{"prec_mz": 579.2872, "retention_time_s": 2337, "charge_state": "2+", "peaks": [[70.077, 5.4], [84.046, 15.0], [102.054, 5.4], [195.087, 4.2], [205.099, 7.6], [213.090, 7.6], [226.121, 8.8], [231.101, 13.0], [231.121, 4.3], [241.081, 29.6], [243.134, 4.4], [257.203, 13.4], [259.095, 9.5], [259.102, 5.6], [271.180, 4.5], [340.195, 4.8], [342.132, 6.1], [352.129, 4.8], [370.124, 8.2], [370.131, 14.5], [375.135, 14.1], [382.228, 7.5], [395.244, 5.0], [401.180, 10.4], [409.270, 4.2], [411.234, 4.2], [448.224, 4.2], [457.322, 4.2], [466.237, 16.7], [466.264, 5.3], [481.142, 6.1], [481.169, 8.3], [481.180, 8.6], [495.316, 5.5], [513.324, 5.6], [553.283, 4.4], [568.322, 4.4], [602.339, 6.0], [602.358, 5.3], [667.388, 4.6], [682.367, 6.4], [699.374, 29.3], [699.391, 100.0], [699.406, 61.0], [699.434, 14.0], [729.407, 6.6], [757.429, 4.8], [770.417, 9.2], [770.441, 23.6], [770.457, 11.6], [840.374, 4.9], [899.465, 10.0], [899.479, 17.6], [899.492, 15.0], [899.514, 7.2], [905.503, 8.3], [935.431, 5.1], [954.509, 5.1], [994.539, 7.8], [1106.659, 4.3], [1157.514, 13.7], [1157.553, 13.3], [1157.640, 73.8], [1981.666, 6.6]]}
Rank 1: EEEAPQRLW [99%]
Modifications: none
Elemental formula: C51H76N14O17
Monoisotopic mass: 1156.5513 Da
Explained intensity: 32%
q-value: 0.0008
Protein's organism: Homo sapiens
Observed mass: 1156.560 Da
Peak identities: 84.046 immonium E-H2O, 102.054 a1, 205.099 y1, 231.101 a2, 241.081 b2-H2O, 259.095 b2, 370.124 b3-H2O, 602.339 y4, 682.367 y5-NH3, 699.391 y5, 770.441 y6, 840.374 b7, 899.479 y7

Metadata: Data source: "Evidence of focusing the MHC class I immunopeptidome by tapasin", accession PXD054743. The biological source of the sample is Homo sapiens. Enzyme: none (no digestion step). Spectra were acquired on TripleTOF 5600.